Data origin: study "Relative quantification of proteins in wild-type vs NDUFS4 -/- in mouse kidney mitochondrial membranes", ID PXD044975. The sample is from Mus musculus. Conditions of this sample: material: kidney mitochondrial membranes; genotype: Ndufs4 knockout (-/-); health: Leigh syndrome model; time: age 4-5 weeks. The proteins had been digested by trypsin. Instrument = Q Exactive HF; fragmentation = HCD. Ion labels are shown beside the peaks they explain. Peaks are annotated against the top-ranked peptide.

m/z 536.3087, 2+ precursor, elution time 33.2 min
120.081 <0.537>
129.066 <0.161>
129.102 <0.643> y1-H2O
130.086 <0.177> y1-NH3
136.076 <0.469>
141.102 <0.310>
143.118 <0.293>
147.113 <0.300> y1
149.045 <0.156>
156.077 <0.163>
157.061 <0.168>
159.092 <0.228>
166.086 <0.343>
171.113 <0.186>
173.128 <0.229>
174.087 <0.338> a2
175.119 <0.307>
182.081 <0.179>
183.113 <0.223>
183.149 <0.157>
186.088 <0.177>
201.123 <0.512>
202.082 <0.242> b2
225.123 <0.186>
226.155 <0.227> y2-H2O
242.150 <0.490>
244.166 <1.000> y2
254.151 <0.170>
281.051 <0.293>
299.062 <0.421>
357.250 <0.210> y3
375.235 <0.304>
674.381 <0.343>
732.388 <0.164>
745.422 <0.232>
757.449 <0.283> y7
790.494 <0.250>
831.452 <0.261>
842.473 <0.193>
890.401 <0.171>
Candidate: NSLTEAVLPK, high, 90%
Molecular formula: C47H82N12O16 | Protein: Protein NipSnap homolog 1 (Nipsnap1, O55125) | Protein positions: 88-97 | Peptide ends: one end was not made by the enzyme | Order not fixed by the main ion series: N1-S2, T4-V7